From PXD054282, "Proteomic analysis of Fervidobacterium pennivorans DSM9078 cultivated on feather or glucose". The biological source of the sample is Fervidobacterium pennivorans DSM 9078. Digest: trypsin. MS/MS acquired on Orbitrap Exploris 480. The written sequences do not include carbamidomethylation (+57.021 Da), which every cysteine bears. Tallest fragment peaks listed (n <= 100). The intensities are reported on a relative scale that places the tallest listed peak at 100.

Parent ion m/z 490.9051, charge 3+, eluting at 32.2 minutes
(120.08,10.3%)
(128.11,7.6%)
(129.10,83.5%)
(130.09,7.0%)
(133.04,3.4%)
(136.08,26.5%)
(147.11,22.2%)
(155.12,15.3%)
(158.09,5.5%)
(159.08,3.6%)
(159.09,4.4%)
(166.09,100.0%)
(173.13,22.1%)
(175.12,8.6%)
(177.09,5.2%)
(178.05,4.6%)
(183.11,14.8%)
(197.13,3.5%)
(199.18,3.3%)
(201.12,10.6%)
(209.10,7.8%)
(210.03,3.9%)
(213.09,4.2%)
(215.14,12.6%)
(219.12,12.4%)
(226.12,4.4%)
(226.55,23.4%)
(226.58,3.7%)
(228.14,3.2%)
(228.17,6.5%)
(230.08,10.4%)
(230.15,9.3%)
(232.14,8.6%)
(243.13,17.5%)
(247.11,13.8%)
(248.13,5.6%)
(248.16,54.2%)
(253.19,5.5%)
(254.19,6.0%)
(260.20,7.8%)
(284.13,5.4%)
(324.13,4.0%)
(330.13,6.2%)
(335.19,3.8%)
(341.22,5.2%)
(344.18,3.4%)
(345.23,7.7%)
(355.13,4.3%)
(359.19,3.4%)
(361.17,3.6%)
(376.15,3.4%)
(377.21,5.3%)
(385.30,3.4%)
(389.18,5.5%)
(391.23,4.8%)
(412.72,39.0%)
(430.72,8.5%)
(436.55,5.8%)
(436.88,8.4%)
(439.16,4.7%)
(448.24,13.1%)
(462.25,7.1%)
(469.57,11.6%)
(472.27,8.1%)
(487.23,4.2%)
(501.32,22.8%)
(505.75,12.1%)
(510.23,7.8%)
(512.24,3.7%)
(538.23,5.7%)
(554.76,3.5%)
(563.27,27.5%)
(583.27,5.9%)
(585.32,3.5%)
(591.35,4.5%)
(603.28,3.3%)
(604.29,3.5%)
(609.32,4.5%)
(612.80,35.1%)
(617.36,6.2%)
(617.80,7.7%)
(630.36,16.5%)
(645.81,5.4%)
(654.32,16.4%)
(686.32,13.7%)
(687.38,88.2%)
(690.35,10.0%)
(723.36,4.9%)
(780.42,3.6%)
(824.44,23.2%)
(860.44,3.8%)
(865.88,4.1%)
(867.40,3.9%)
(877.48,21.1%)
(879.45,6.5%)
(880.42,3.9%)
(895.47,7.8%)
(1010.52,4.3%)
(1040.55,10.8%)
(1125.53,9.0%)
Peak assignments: 158.09 -> y1-NH3, 175.12 -> y1, 183.11 -> b2-CH4SO, 219.12 -> a2, 232.14 -> y2, 247.11 -> b2, 324.13 -> int. DAH, 330.13 -> int. VDD, 335.19 -> y7-H2O^2, 345.23 -> y3, 412.72 -> y8^2, 439.16 -> int. DDAH, 448.24 -> y9^2, 469.57 -> precursor-CH4SO^3, 501.32 -> y5, 505.75 -> y10^2, 512.24 -> b5-CH4SO, 554.76 -> y11-NH3^2, 563.27 -> y11^2, 583.27 -> b6-CH4SO, 604.29 -> y12-NH3^2, 612.80 -> y12^2, 630.36 -> y6, 654.32 -> y13-CH4SO^2, 686.32 -> y13^2, 687.38 -> y7, 824.44 -> y8, 895.47 -> y9, 1125.53 -> y11
Best hit: VM(ox)VDDAHGEGVLGR (very strong)
Modifications: oxidation on M2
Calculated monoisotopic mass: 1469.6933 Da
Matched intensity: 38%
Bonds covered: 12 of 13
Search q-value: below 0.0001
Organism: Fervidobacterium pennivorans
Cleavage: one end was not made by the enzyme
Order not shown by the fragments: G10-V11